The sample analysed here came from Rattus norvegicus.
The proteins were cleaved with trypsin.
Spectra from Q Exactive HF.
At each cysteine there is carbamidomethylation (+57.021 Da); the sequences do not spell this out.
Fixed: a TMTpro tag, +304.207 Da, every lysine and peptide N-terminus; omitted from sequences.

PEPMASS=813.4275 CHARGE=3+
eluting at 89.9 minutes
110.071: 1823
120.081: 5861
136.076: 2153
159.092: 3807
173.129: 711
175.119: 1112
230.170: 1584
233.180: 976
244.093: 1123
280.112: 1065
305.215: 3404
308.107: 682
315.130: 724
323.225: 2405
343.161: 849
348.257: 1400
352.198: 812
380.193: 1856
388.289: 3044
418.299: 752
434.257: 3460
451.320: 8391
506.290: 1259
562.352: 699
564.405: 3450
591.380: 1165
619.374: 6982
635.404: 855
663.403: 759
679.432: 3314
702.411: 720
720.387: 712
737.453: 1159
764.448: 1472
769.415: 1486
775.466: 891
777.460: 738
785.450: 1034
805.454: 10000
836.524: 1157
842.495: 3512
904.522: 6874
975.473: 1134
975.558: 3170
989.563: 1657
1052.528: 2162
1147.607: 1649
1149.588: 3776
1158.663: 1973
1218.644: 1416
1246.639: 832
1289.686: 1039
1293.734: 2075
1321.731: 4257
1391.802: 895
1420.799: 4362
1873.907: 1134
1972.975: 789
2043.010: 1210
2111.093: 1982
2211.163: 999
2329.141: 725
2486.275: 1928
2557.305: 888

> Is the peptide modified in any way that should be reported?
No modification to report.

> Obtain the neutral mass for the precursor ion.
The m/z less the proton mass (1.00728), all multiplied by 3, is 2437.261 Da.

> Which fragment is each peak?
120.081 → imm. F
136.076 → imm. Y
159.092 → imm. W
244.093 → int(AGD)
280.112 → int(CF-CO)
305.215 → cleaved tag
308.107 → int(CF)
315.130 → int(AGDA)
343.161 → int(VAGD)
451.320 → y1
506.290 → b2
564.405 → y2
591.380 → a3
619.374 → b3
679.432 → y3
777.460 → a4
805.454 → b4
842.495 → y4
904.522 → b5
975.558 → b6
989.563 → y5
1147.607 → b8
1149.588 → y6
1218.644 → b9
1289.686 → b10

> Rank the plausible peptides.
SNIWVAGDAACFYDIK
ID confidence: 0.99
Could also be: none

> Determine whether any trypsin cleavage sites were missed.
There are none.

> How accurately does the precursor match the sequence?
Computed m/z 813.4272, giving +0.4 ppm error.